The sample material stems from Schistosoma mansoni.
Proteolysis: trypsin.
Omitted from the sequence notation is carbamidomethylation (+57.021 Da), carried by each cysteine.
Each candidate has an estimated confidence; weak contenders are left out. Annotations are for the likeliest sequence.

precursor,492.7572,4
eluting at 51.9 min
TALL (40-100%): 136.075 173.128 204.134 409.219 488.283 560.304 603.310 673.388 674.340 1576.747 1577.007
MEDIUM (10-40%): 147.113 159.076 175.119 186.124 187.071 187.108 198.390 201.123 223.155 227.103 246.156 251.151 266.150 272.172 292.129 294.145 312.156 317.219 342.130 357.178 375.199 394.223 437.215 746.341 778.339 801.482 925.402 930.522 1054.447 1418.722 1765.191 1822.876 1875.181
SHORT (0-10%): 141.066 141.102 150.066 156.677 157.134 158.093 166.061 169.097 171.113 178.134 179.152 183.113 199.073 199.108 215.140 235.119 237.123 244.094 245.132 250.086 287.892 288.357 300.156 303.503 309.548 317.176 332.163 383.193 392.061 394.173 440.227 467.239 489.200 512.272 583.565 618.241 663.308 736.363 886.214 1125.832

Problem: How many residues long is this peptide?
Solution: Residues: 17.

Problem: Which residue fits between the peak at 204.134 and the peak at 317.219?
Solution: The spacing comes out at 113.085. That corresponds to leucine or isoleucine (L/I), residue mass 113.084.

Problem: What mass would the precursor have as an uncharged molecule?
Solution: Computed: 1967.000 Da. Method: (m/z − 1.00728) × 4.

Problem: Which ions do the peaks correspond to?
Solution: y1 +K (147.11); y2 +G (204.13); y3 +L (317.22); y5 +NE (560.30); y6 +L (673.39); y7 +K (801.48); y8 +E (930.52); y12 (1418.72); b2 +IG (171.11); b3 +E (300.16); y2-H2O (186.12); y2-NH3 (187.11); internal-PED (342.13); internal-LNE (357.18); internal-GELH (437.22); internal-PEDF (489.20); internal-PEDFE (618.24); internal-PEDFEK (746.34)

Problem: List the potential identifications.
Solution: IGELHPEDFEKLNELGK, probability 0.99

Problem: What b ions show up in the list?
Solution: b2 and b3.

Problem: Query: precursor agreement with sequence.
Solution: Calculated m/z: 492.7573; error: -0.2 ppm.

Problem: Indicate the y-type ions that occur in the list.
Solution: y1, y2, y3, y5, y6, y7, y8 and y12.